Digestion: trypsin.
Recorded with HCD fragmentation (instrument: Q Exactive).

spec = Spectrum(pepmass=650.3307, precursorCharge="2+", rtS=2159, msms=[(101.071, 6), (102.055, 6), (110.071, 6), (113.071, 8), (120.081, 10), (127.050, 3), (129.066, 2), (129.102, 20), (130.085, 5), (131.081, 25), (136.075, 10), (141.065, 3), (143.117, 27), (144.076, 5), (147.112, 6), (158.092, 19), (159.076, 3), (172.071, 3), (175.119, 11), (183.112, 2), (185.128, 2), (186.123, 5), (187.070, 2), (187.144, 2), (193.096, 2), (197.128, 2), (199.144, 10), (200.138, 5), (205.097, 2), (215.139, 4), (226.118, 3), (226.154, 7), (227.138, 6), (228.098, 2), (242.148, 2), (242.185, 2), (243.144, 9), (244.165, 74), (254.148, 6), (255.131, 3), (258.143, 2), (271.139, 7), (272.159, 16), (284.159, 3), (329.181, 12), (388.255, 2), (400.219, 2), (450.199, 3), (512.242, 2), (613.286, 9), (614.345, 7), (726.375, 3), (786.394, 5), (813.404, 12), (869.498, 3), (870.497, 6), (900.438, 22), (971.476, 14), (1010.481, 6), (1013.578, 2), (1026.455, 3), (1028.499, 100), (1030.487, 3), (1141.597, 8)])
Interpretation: (cam)-TLGASSITSSYR, moderate
Neutral mass: 1298.647 Da
Peaks accounted for: internal GA-CO 101.07, internal GA 129.07, a1 131.08, immonium Y 136.08, y1-NH3 158.09, b1 159.08, y1 175.12, internal IT-CO 187.14, internal IT-H2O 197.13, internal IT 215.14, internal LGA 242.15, a2 244.17, b2-H2O 254.15, b2 272.16, b3 329.18, b4 400.22, y4 512.24, y5 613.29, y6 726.38, y7 813.40, y8 900.44, y9 971.48, y10-H2O 1010.48, y10 1028.50, y11 1141.60